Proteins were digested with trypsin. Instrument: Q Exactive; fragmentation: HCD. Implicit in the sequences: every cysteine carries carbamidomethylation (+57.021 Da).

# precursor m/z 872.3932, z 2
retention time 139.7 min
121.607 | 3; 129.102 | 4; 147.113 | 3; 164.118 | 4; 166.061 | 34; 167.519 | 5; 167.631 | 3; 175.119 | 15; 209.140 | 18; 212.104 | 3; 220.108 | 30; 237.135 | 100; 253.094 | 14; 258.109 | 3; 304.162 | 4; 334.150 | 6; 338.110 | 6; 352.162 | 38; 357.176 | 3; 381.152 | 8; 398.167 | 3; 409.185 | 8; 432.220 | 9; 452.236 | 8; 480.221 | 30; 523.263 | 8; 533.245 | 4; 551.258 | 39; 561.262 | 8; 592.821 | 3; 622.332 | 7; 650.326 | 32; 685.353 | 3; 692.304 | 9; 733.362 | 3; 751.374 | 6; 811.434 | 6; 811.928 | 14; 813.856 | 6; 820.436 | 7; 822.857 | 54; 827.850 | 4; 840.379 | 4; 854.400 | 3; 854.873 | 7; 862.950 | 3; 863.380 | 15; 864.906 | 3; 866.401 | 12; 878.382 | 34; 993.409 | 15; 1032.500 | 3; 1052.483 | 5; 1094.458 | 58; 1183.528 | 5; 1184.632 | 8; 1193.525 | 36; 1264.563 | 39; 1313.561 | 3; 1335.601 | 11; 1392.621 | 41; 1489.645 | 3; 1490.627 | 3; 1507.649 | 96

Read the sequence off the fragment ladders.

The precursor at m/z 872.3932, charge 2+, has a neutral mass of 1742.772 Da.

y series from the C-terminal end, starting value H2O + H+ (19.018):
y1 175.119: +156.101 = R
y2 304.162: +129.043 = E
y3 432.220: +128.058 = Q
y4 561.262: +129.042 = E
y5 692.304: +131.042 = M
y6 878.382: +186.078 = W
y7 993.409: +115.027 = D
y8 1094.458: +101.049 = T
y9 1193.525: +99.067 = V
y10 1264.563: +71.038 = A
y11 1335.601: +71.038 = A
y12 1392.621: +57.020 = G
y13 1507.649: +115.028 = D
Step from the final y ion to the whole peptide (MH+): 236.13 = a gap that fits H + V (order open)

Beginning at a proton (1.007), read the b ions from the N-terminus:
b2 237.135: +236.128 = a gap that fits H + V (order open)
b3 352.162: +115.027 = D
b4 409.185: +57.023 = G
b5 480.221: +71.036 = A
b6 551.258: +71.037 = A
b7 650.326: +99.068 = V
b8 751.374: +101.048 = T
b9 866.401: +115.027 = D
b10 1052.483: +186.082 = W
b11 1183.528: +131.045 = M

From these steps alone: [236.128]DGAAVTDWMEQER.

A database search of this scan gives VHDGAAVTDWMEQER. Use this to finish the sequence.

VH weighs 236.127, for the gap of 236.128.
Its calculated mass is 1742.768 Da, and the precursor gives 1742.772.

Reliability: very strong, 99%
Peak identities: 237.135 [b2], 1507.649 [y13], 1094.458 [y8], 822.857 [y14^2+], 1392.621 [y12], 1264.563 [y10], 551.258 [b6], 352.162 [b3], 1193.525 [y9], 878.382 [y6], 650.326 [b7], 480.221 [b5], 209.140 [a2], 175.119 [y1], 863.380 [prec-18^2+], 993.409 [y7], 253.094 [int HD], 866.401 [b9], 1335.601 [y11], 432.220 [y3], 692.304 [y5], 523.263 [a6], 409.185 [b4], 561.262 [y4], 381.152 [int HDGA], 622.332 [a7], 813.856 [y14-18^2+], 334.150 [b3-18], 751.374 [b8], 1052.483 [b10], 1183.528 [b11], 533.245 [b6-18], 304.162 [y2], 733.362 [b8-18], 1489.645 [y13-18], 1490.627 [y13-17], 258.109 [int EQ]